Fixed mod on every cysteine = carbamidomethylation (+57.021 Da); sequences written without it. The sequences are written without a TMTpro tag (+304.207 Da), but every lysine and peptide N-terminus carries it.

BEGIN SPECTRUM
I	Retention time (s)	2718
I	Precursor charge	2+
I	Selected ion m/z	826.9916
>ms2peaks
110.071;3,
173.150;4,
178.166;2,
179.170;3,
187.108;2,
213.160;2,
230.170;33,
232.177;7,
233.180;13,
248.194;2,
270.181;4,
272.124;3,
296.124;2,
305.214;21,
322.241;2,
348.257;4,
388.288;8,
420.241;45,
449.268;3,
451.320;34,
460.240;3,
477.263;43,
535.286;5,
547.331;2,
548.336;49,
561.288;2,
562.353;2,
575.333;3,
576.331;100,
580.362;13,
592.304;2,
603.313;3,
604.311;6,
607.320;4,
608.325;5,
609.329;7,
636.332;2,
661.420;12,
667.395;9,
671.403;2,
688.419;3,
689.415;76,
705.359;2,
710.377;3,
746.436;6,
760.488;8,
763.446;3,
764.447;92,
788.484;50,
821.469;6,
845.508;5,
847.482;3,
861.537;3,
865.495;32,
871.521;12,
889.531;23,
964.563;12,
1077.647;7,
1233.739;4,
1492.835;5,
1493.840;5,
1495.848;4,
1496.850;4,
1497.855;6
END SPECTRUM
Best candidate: DGVIVTPSEK [very high, 99%]
PTMs: only the fixed ones
Precursor mass error: +2.7 ppm
Matched intensity: 79%
Bonds covered: 9 of 9
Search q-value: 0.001
Source protein: Interleukin enhancer-binding factor 2 (ILF2, Q12905)
Measured neutral mass: 1651.969 Da
Cleavage: one end was not made by the enzyme
Ions assigned: 213.160 VI internal | 270.181 GVI internal | 305.214 intact tag | 420.241 b1 | 449.268 a2 | 451.320 y1 | 477.263 b2 | 548.336 a3 | 562.353 y2-H2O | 576.331 b3 | 580.362 y2 | 661.420 a4 | 667.395 y3 | 671.403 b4-H2O | 689.415 b4 | 746.436 y4-H2O | 760.488 a5 | 764.447 y4 | 788.484 b5 | 847.482 y5-H2O | 861.537 a6 | 865.495 y5 | 871.521 b6-H2O | 889.531 b6 | 964.563 y6 | 1077.647 y7 | 1233.739 y9

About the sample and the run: In terms of species, the sample is from Homo sapiens. Sample details: strain: PC3; fraction: 8. The digesting enzyme was trypsin. Data were collected with HCD fragmentation on Q Exactive.